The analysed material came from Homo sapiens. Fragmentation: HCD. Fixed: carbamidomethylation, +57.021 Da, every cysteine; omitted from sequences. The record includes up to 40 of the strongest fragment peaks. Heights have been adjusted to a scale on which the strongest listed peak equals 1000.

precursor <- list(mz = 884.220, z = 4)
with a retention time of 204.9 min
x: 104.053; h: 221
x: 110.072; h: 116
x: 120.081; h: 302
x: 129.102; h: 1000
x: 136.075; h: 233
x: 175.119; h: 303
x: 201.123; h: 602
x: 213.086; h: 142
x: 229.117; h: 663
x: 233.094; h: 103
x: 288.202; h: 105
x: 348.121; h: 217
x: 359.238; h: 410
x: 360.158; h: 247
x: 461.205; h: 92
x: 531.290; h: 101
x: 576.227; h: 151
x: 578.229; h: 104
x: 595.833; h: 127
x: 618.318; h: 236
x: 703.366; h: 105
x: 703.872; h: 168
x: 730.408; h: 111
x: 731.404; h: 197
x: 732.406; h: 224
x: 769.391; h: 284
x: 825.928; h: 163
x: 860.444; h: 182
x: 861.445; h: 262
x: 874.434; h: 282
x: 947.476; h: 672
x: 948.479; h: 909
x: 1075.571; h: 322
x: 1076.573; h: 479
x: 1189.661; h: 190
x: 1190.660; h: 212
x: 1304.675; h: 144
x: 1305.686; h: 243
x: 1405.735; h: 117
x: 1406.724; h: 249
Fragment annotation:
175.119 y1
359.238 y3
531.290 y5
618.318 y6
731.404 y7
860.444 y8
947.476 y9
1075.571 y10
348.121 int(MTD)
360.158 int(DLM)
461.205 int(DLMT)
104.053 immonium M
110.072 immonium H
120.081 immonium F
Best match: RQQIRQTFKSHFGRDLMTDLKSEISGDLAR
Confidence in the match: 90%
Mods: none
Calculated mass: 3532.8321 Da
Intensity explained: 33%
Bonds covered: 8 of 29
Source protein: Annexin A6 (ANXA6, P08133)
Protein's organism: Homo sapiens
Observed mass: 3532.851 Da
Residues the ladder does not order: R1-L20, G26-D27, L28-A29